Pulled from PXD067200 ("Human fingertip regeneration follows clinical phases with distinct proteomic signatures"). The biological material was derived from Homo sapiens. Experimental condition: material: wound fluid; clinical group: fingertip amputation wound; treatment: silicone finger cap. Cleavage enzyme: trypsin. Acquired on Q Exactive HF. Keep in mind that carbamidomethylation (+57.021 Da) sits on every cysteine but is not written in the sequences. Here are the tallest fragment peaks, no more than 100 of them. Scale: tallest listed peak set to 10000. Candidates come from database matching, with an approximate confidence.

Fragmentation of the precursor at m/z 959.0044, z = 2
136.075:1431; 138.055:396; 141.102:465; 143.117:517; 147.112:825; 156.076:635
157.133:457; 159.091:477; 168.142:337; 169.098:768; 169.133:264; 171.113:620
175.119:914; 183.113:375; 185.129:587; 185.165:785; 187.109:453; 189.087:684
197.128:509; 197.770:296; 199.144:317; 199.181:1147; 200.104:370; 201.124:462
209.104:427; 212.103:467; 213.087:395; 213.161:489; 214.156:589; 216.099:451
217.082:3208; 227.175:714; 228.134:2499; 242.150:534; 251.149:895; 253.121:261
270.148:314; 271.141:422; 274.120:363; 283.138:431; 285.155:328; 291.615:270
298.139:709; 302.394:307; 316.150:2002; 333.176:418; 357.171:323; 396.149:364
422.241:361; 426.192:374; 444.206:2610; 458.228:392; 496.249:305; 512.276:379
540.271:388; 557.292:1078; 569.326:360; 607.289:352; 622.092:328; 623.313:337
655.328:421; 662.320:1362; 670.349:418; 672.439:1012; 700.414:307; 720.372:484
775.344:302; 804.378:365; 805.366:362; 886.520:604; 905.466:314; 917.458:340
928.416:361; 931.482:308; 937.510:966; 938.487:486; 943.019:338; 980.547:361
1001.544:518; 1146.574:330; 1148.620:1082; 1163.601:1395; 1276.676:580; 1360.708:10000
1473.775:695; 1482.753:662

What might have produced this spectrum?
SEVQIPDFDVDLGTILR, firm, 99%

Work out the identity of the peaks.
175.119 y1; 672.439 y6; 886.520 y8; 1001.544 y9; 1148.620 y10; 1360.708 y12; 1473.775 y13; 217.082 b2; 316.150 b3; 444.206 b4; 557.292 b5; 298.139 b3-H2O; 426.192 b4-H2O; 540.271 b5-NH3; 189.087 a2; 143.117 int LG-CO; 171.113 int LG; 199.181 int IL-CO; 213.087 int PD; 214.156 int QI-CO; 227.175 int IL; 228.134 int VQ; 242.150 int QI